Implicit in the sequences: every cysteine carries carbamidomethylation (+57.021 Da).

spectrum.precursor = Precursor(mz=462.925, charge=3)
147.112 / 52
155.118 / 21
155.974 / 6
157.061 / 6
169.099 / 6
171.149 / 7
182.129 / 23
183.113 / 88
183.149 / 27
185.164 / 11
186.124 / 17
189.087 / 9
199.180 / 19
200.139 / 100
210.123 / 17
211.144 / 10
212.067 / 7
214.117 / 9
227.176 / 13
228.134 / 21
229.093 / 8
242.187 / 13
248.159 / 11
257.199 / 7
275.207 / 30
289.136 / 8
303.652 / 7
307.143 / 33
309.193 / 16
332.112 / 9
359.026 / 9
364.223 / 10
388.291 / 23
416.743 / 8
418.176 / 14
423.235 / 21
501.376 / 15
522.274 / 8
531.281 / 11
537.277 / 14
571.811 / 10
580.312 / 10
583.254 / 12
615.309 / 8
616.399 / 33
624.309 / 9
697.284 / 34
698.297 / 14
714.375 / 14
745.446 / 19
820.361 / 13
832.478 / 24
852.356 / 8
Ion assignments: y1 = 147.112; int VN-CO = 186.124; int IL-CO = 199.180; a2 = 200.139; b2-H2O = 210.123; int VN = 214.117; int IL = 227.176; b2 = 228.134; int NN = 229.093; int LK = 242.187; y2-H2O = 257.199; y2 = 275.207; b3-H2O = 309.193; y6-H2O 2+ = 364.223; y3 = 388.291; y7 2+ = 416.743; b4-H2O = 423.235; y4 = 501.376; y9-NH3 2+ = 522.274; b5-H2O = 537.277; y10-NH3 2+ = 571.811; y10 2+ = 580.312; y5 = 616.399; b6-H2O = 624.309; y6 = 745.446; y7 = 832.478
Top candidate: QVVNNSEDILKK (high, 99%)
Calculated monoisotopic mass: 1385.7514 Da | Bonds covered: 8 of 11 | Measured neutral mass: 1385.753 Da

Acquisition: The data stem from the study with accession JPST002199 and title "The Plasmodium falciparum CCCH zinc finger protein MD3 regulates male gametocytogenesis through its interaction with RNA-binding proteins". Experimental condition: organism: Plasmodium falciparum. Digestion protease: trypsin. Fragmentation was carried out by HCD.